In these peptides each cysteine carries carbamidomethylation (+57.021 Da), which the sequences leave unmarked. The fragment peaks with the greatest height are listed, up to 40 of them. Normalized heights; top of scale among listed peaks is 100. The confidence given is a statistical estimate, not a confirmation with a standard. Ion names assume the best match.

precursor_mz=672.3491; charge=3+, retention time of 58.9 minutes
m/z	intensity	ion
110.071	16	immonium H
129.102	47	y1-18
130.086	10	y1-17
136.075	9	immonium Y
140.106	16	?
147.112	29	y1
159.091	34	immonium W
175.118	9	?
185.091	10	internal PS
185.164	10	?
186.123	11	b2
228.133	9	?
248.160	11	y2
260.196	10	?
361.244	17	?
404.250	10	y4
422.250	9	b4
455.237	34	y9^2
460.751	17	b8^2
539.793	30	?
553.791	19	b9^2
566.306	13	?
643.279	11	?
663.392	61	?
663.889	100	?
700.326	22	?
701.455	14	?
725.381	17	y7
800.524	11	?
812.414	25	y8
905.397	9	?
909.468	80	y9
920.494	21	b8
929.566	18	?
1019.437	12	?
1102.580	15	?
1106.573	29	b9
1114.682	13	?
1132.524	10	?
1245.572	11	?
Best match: KGVHQK[Propionyl]EGWPSSAYGVTK (prob. 85%)
Cleavages seen: 9 of 17; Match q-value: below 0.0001; Protein match: Carbonyl reductase [NADPH] 1 (CBR1, P16152); Position in protein: 181-198; Species: Homo sapiens

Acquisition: Species in the dataset: Escherichia coli and Homo sapiens. enzyme=trypsin. The instrument in this experiment was Orbitrap Eclipse; ions were fragmented by HCD.